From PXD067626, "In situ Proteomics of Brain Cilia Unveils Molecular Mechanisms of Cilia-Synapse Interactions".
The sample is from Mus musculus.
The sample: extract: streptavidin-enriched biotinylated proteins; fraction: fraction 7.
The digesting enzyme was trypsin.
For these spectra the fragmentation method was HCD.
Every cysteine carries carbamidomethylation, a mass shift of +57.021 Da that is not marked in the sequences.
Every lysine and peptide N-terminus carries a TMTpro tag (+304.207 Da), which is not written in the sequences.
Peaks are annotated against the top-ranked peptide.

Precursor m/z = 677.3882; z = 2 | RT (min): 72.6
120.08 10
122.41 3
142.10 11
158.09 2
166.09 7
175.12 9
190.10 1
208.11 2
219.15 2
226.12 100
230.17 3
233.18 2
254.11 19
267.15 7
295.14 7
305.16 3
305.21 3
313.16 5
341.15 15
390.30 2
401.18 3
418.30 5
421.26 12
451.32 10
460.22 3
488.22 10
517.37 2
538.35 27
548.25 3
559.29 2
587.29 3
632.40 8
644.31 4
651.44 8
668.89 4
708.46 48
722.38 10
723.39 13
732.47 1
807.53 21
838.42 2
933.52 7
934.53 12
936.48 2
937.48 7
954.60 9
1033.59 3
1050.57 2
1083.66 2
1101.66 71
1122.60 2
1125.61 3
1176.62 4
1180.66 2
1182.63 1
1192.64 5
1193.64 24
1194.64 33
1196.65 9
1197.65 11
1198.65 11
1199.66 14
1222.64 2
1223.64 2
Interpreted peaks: 120.08 is imm(F) | 158.09 is y1-NH3 | 175.12 is y1 | 305.16 is y2-NH3 | 305.21 is tag ion | 390.30 is a1 | 418.30 is b1 | 421.26 is y3 | 517.37 is b2 | 632.40 is b3 | 722.38 is y6 | 933.52 is b6 | 936.48 is y8
Top hit: IVDVSDVFR (90%)
Intensity explained: 11%
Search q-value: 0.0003
From protein: Aspartate--tRNA ligase, mitochondrial (Dars2, Q8BIP0)
Protein positions: 340-348
Organism: Mus musculus